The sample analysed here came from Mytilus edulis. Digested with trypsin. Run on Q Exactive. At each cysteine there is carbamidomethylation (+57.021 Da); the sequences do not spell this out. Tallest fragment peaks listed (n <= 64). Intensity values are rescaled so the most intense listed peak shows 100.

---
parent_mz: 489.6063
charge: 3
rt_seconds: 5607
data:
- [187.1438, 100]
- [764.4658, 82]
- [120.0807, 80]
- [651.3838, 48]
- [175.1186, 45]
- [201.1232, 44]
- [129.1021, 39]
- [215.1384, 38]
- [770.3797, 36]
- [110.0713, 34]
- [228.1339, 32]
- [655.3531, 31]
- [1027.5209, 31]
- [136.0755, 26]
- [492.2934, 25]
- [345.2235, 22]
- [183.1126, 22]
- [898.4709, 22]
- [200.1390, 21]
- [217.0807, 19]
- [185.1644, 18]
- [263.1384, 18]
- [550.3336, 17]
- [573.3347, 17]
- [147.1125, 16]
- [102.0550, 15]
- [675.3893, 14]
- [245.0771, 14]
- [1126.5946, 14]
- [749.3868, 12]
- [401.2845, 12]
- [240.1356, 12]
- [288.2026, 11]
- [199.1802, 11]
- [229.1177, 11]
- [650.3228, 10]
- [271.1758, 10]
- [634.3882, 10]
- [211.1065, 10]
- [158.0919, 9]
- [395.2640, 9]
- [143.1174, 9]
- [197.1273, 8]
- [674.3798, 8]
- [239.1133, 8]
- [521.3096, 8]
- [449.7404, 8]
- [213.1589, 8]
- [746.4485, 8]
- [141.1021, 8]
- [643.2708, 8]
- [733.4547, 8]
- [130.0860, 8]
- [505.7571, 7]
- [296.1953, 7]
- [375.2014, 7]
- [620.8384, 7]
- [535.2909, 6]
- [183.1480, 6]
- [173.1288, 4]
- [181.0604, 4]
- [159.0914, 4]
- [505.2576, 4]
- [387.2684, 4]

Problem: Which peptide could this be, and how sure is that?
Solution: LNLVEKDYFGLR [0.99]

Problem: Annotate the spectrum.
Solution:
102.06,imm. E
120.08,imm. F
136.08,imm. Y
158.09,y_1-NH3
175.12,y_1
200.14,a_2
211.11,b_2-NH3
228.13,b_2
271.18,y_2-NH3
288.20,y_2
345.22,y_3
449.74,y_7^2+
492.29,y_4
505.26,y_8-H2O^2+
505.76,y_8-NH3^2+
655.35,y_5
770.38,y_6
898.47,y_7
1027.52,y_8
1126.59,y_9

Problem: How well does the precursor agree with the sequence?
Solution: Error in ppm: +2.8 (calculated m/z 489.6049).